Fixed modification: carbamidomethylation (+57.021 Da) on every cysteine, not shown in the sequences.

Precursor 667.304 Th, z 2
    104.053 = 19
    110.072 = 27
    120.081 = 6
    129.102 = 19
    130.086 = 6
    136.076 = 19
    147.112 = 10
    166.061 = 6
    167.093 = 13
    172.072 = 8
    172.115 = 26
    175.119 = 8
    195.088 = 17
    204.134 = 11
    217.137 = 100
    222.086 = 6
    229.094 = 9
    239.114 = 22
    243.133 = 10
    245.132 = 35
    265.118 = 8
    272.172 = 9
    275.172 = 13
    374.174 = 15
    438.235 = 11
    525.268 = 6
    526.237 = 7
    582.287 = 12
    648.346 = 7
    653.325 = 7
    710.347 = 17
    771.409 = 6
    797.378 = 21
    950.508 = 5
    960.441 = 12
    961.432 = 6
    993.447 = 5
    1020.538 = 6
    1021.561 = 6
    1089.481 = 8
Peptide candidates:
  MLEYSGAGSYAGK - 0.99
PTMs: none | Molecular formula: C58H88N14O20S | Monoisotopic mass: 1332.6020 Da | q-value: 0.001 | Observed mass: 1332.593 Da | Termini: one end was not made by the enzyme | Stretches of unproven order: M1-L2
What each peak is:
    104.053 = 19 "imm(M)"
    110.072 = 27 "none"
    120.081 = 6 "none"
    129.102 = 19 "y1-H2O+"
    130.086 = 6 "y1-NH3+"
    136.076 = 19 "imm(Y)"
    147.112 = 10 "y1+"
    166.061 = 6 "none"
    167.093 = 13 "none"
    172.072 = 8 "none"
    172.115 = 26 "none"
    175.119 = 8 "none"
    195.088 = 17 "none"
    204.134 = 11 "y2+"
    217.137 = 100 "a2+"
    222.086 = 6 "none"
    229.094 = 9 "none"
    239.114 = 22 "none"
    243.133 = 10 "int. LE"
    245.132 = 35 "b2+"
    265.118 = 8 "none"
    272.172 = 9 "none"
    275.172 = 13 "y3+"
    374.174 = 15 "b3+"
    438.235 = 11 "y4+"
    525.268 = 6 "y5+"
    526.237 = 7 "none"
    582.287 = 12 "y6+"
    648.346 = 7 "none"
    653.325 = 7 "y7+"
    710.347 = 17 "y8+"
    771.409 = 6 "none"
    797.378 = 21 "y9+"
    950.508 = 5 "none"
    960.441 = 12 "y10+"
    961.432 = 6 "none"
    993.447 = 5 "none"
    1020.538 = 6 "none"
    1021.561 = 6 "none"
    1089.481 = 8 "y11+"

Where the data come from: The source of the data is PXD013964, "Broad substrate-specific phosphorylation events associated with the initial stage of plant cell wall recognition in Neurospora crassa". The sample is from Neurospora crassa. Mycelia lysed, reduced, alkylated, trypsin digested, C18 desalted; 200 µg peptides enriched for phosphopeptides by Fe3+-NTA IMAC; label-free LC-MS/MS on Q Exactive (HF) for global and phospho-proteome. Protease for the digest: trypsin.